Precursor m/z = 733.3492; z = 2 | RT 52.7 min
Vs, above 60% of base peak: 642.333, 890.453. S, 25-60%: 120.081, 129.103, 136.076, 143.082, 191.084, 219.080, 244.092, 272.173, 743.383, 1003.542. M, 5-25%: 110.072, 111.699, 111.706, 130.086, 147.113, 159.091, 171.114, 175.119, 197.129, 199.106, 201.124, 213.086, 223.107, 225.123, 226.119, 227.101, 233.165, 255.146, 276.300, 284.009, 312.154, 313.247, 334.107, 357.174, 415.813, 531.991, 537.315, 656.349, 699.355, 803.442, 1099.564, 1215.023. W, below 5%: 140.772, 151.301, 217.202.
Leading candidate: SMDQLFTPSWPR selected as M+1
Match confidence: 90%
PTMs: none
Matched intensity: 62%
Backbone bonds with an ion: 8 of 11
Neutral mass: 1464.684 Da (M+1 peak)
Order not shown by the fragments: S1-M2, P8-W10
Fragment annotation: Imm-F (120.081); Imm-W (159.091); internal TP-CO (171.114); y1+ (175.119); a2+ (191.084); internal TP (199.106); b2+ (219.080); internal DQ (244.092); y2-NH3+ (255.146); y2+ (272.173); b3+ (334.107); internal DQL (357.174); y5+ (642.333); y6+ (743.383); y7+ (890.453); y8+ (1003.542)

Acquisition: In terms of species, the sample is from Homo sapiens. Protease used: trypsin. Fragmentation mode: HCD.